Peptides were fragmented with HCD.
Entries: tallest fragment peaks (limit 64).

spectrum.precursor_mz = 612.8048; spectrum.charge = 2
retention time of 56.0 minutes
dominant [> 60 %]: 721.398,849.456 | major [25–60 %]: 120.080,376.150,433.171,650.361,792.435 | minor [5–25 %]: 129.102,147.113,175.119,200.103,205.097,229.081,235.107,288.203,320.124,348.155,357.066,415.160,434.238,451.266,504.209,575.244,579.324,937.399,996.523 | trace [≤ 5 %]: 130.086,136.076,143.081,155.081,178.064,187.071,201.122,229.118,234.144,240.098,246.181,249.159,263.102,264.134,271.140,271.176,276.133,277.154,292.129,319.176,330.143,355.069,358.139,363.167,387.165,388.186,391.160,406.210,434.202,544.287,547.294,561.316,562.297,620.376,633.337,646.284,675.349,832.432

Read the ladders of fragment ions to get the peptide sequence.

The precursor ion at m/z 612.8048 carries charge 2+, so its neutral mass is 1223.595 Da.

y series from the C-terminal end, starting value H2O + H+ (19.018):
y1 175.119: +156.101 = R
y2 288.203: +113.084 = L/I
y3 451.266: +163.063 = Y
y4 579.324: +128.058 = Q
y5 650.361: +71.037 = A
y6 721.398: +71.037 = A
y7 792.435: +71.037 = A
y8 849.456: +57.021 = G
y9 996.523: +147.067 = F
Beyond the last y ion, up to the whole peptide (MH+): 228.08 = a gap, perhaps M + P, or N + N

b ladder, starting at 1.007 for a proton, read from the N-terminus:
b2 229.081: +228.074 = a gap, perhaps M + P, or N + N
b3 376.150: +147.069 = F
b4 433.171: +57.021 = G
b5 504.209: +71.038 = A
b6 575.244: +71.035 = A
b7 646.284: +71.040 = A
b9 937.399: +291.115 = a gap, perhaps Q + Y
The last b ion falls 269.19 short of MH+ minus water, which corresponds to a gap, perhaps L/I + R

Partial sequence: [228.074]FGAAAQYLR. Any L could be I.

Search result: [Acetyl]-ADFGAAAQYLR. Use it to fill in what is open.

Gap 228.074 -> [Acetyl]-AD (228.075)
Calculated mass 1223.593 Da; observed 1223.595 Da.

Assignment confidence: secure
Peaks accounted for:
120.080 → imm. F
136.076 → imm. Y
143.081 → int(AA)
175.119 → y1
200.103 → int(AQ)
205.097 → int(FG)
229.081 → b2
235.107 → int(DF-CO)
249.159 → int(YL-CO)
263.102 → int(DF)
264.134 → int(QY-CO)
271.140 → int(AAQ)
271.176 → y2-NH3
276.133 → int(FGA)
277.154 → int(YL)
288.203 → y2
292.129 → int(QY)
320.124 → int(DFG)
348.155 → a3
358.139 → b3-H2O
363.167 → int(AQY)
376.150 → b3
391.160 → int(DFGA)
415.160 → b4-H2O
433.171 → b4
434.202 → int(AAQY)
434.238 → y3-NH3
451.266 → y3
504.209 → b5
561.316 → y4-H2O
562.297 → y4-NH3
575.244 → b6
579.324 → y4
633.337 → y5-NH3
646.284 → b7
650.361 → y5
721.398 → y6
792.435 → y7
832.432 → y8-NH3
849.456 → y8
937.399 → b9
996.523 → y9